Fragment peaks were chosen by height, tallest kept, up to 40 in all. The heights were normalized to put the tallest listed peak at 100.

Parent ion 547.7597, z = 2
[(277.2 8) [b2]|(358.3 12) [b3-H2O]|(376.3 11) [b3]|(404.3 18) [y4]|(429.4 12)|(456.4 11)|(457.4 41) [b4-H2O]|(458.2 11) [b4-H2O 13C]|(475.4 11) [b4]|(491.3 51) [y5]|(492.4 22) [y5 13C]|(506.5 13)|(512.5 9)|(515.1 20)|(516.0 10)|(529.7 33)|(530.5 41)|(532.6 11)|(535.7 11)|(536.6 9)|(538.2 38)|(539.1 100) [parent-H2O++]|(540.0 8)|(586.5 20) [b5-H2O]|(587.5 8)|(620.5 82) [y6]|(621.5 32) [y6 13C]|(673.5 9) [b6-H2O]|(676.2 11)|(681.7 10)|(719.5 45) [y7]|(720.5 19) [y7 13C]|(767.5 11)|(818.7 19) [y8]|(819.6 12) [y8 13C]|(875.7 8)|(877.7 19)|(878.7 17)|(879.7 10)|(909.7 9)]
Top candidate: EFVVESGDGR
Assignment confidence: near certain, 99%
Chemical formula: C46H71N13O18 | Theoretical neutral mass: 1093.5040 Da | Precursor error: +0.8 ppm | Cleavages seen: 5 of 9 | Measured neutral mass: 1093.505 Da | Order taken from the database: E1-F2, G7-R10

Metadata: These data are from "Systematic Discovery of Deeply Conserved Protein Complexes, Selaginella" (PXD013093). This one is from Selaginella moellendorffii. Experimental condition: run type: fraction series; material: green tissue; extract: native protein extract, size exclusion chromatography; fraction: SEC fraction 20. The proteins underwent trypsin digestion. Tandem mass spectra were obtained on Orbitrap Fusion Lumos. Low-resolution MS/MS; allow 0.5 m/z on fragment masses.